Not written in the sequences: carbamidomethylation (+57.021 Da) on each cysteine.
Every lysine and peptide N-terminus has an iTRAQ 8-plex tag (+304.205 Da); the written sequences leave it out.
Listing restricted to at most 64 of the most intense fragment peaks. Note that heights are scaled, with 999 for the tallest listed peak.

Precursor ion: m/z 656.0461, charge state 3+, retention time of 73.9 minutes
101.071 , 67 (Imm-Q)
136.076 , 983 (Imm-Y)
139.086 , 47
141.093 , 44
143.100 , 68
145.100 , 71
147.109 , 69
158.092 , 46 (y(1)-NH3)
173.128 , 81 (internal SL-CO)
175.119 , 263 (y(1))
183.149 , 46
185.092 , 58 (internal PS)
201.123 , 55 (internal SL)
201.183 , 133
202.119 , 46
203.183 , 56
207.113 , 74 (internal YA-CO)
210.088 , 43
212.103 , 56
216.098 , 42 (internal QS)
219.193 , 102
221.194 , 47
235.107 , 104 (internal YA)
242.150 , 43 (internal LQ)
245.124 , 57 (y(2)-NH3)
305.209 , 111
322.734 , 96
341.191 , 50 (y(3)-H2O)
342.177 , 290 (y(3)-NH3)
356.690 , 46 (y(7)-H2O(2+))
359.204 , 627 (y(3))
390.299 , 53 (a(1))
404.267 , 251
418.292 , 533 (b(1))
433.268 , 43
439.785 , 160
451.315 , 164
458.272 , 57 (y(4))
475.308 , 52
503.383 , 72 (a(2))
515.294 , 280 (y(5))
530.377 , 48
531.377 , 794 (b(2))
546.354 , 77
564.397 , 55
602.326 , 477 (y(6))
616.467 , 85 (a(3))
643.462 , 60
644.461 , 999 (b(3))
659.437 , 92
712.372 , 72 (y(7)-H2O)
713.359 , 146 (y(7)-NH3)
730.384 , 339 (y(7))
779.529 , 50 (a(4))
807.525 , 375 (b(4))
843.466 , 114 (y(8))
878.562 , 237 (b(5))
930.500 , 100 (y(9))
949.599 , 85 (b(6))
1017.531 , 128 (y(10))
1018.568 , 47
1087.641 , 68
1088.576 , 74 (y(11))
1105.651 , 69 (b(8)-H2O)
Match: LLIYAASSLQSGVPSR [almost certain]
PTMs: only the fixed ones | Formula: C81[13C]7H148N23[15N]O26 | Monoisotopic mass: 1965.1202 Da | Explained intensity: 79%

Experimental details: The sample is from Homo sapiens. Tissue ground in liquid nitrogen, extracted in SDS/DTT/Tris buffer at 95 °C with sonication, tryptic digestion, iTRAQ labelling, LC-MS/MS on a Q Exactive. Conditions of this sample: material: uterosacral ligament connective tissue. Digestion protease: trypsin. The measurements were made on Q Exactive.